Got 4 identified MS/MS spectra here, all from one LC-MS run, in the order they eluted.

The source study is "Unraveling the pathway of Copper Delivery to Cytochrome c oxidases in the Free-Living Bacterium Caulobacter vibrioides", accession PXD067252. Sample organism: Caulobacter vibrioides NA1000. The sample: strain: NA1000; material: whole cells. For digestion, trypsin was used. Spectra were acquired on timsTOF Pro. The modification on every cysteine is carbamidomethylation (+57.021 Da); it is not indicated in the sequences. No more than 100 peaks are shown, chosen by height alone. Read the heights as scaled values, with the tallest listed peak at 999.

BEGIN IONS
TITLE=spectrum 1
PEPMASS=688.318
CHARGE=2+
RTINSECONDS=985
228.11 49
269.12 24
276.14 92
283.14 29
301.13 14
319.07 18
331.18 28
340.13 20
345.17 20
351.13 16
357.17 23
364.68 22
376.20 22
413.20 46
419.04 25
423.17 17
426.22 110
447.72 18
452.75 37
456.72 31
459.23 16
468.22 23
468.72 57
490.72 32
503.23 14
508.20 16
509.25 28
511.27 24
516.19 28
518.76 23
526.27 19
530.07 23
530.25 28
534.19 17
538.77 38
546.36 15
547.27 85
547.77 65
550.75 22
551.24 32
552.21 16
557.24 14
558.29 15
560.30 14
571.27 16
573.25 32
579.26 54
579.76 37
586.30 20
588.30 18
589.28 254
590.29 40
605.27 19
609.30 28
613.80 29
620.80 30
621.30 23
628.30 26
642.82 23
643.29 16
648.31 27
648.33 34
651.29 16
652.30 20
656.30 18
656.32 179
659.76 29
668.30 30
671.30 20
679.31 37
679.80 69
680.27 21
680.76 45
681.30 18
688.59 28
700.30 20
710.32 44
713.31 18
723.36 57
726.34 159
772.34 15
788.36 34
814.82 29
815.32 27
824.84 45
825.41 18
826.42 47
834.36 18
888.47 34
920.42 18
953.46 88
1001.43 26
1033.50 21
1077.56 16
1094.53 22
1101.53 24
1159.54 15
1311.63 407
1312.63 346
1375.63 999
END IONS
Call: AFGM(ox)QVHYHNR (firm, 99%)
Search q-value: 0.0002; Species: Caulobacter vibrioides; Measured neutral mass: 1374.621 Da
Assigned peaks: [(1375.63, "p"), (589.28, "y(4)"), (656.32, "p-CH4SO 2+"), (726.34, "y(5)"), (426.22, "y(3)"), (276.14, "b(3)"), (953.46, "y(7)"), (679.80, "p-NH3 2+"), (468.72, "y(7)-NH3 2+"), (723.36, "b(7)-CH4SO"), (579.26, "y(9) 2+"), (413.20, "y(6) 2+"), (579.76, "y(9) 2+ 13C"), (679.31, "p-H2O 2+"), (518.76, "y(8)-CH4SO 2+"), (550.75, "y(8) 2+"), (825.41, "y(6)"), (423.17, "b(4)"), (534.19, "b(5)-NH3"), (571.27, "y(4)-H2O")]

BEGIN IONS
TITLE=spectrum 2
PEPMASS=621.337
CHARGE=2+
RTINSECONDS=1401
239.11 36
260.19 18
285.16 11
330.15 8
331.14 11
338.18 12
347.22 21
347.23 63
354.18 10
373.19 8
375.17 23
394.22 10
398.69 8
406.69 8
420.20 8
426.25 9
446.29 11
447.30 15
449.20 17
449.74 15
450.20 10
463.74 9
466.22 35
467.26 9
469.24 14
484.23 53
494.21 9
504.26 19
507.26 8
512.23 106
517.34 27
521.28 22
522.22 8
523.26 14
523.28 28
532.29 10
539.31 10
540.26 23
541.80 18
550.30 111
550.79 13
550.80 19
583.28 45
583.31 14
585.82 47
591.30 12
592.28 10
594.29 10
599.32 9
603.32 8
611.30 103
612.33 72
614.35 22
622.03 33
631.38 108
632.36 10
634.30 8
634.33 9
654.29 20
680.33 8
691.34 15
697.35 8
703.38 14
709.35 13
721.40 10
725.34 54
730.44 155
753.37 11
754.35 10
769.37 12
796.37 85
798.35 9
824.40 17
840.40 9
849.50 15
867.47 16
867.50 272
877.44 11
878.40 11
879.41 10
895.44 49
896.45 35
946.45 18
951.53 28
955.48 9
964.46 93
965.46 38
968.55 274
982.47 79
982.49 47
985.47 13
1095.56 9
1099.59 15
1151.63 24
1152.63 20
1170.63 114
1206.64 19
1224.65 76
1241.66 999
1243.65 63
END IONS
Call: AAMTHVNAVSIK (firm, 99%)
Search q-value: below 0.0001; Species: Caulobacter vibrioides; Measured neutral mass: 1240.659 Da
Assigned peaks: [(1241.66, "p"), (968.55, "y(9)"), (867.50, "y(8)"), (730.44, "y(7)"), (1170.63, "y(11)"), (550.30, "y(10) 2+"), (631.38, "y(6)"), (512.23, "b(5)"), (611.30, "b(6)"), (964.46, "b(10)-H2O"), (796.37, "b(8)"), (982.47, "b(10)"), (612.33, "p-H2O 2+"), (347.23, "y(3)"), (725.34, "b(7)"), (484.23, "a(5)"), (895.44, "b(9)"), (585.82, "y(11) 2+"), (965.46, "b(10)-H2O 13C"), (239.11, "int(TH)"), (896.45, "b(9) 13C"), (951.53, "y(9)-NH3"), (517.34, "y(5)"), (375.17, "b(4)"), (614.35, "y(6)-NH3"), (550.80, "y(10) 2+ 13C"), (849.50, "y(8)-H2O"), (1099.59, "y(10)"), (338.18, "int(THV)"), (285.16, "int(VNA)"), (877.44, "b(9)-H2O"), (494.21, "b(5)-H2O"), (1095.56, "b(11)"), (398.69, "b(8) 2+"), (697.35, "a(7)")]

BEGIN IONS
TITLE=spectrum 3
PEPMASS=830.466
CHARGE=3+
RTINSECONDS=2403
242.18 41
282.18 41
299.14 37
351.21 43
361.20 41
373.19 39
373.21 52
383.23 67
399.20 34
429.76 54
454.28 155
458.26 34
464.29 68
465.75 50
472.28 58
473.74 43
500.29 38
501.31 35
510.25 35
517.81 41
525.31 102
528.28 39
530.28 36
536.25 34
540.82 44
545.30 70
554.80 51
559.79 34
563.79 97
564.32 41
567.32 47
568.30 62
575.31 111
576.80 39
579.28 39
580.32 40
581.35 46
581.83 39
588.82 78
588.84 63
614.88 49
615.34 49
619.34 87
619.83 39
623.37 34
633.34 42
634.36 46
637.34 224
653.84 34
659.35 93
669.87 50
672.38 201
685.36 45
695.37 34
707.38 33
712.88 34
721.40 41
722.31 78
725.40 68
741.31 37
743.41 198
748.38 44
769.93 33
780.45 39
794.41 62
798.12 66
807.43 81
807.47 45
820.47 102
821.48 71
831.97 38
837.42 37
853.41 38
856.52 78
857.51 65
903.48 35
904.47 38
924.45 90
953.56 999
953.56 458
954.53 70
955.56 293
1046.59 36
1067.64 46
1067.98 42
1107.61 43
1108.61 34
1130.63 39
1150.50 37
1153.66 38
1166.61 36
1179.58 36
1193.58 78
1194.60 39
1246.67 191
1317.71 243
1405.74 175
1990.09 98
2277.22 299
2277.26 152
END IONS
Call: VISTVAIHANTSAASIPLAFAHGIK (firm, 99%)
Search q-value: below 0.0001; Species: Caulobacter vibrioides; Measured neutral mass: 2488.376 Da
Assigned peaks: [(953.56, "y(9)"), (2277.22, "y(23)"), (637.34, "int(PLAFAH)"), (672.38, "y(6)"), (743.41, "y(7)"), (1405.74, "b(15)-H2O"), (454.28, "y(4)"), (525.31, "y(5)"), (1990.09, "y(20)"), (856.52, "y(8)"), (588.82, "b(12)-H2O 2+"), (545.30, "b(11)-H2O 2+"), (383.23, "b(4)-H2O"), (1107.61, "b(11)"), (633.34, "b(13) 2+"), (282.18, "b(3)-H2O"), (1130.63, "y(23)-NH3 2+"), (500.29, "int(PLAFA)"), (1153.66, "y(11)"), (903.48, "y(18) 2+"), (1108.61, "b(11) 13C")]

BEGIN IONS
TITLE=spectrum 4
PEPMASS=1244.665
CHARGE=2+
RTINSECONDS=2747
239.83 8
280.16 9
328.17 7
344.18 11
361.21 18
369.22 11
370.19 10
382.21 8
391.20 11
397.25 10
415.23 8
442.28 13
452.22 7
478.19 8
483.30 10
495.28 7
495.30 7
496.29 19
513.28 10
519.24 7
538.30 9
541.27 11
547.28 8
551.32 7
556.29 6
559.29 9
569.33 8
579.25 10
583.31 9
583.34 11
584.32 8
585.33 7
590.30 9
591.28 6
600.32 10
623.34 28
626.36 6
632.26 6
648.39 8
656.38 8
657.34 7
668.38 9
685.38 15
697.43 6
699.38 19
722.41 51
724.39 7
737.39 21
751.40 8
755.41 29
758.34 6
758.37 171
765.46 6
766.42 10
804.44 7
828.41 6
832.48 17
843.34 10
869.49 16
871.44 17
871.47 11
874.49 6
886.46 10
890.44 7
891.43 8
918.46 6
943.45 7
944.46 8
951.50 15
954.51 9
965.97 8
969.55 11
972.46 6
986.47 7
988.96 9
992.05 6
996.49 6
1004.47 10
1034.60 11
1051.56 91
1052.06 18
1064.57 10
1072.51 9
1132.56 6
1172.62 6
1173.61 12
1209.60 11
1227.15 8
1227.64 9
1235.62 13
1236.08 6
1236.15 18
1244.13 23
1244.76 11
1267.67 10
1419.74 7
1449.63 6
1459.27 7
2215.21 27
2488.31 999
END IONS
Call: WSLPVTAITTPWAAGDVVYVVDK (good, 90%)
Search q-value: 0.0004; Species: Caulobacter vibrioides; Measured neutral mass: 2487.315 Da
Assigned peaks: [(2488.31, "p"), (1051.56, "y(20) 2+"), (722.41, "y(6)"), (755.41, "b(7)"), (623.34, "y(5)"), (2215.21, "y(21)"), (737.39, "b(7)-H2O"), (361.21, "y(3)"), (1236.15, "p-NH3 2+"), (1052.06, "y(20) 2+ 13C"), (344.18, "y(3)-NH3"), (969.55, "b(9)"), (1064.57, "y(10)"), (804.44, "y(7)-NH3")]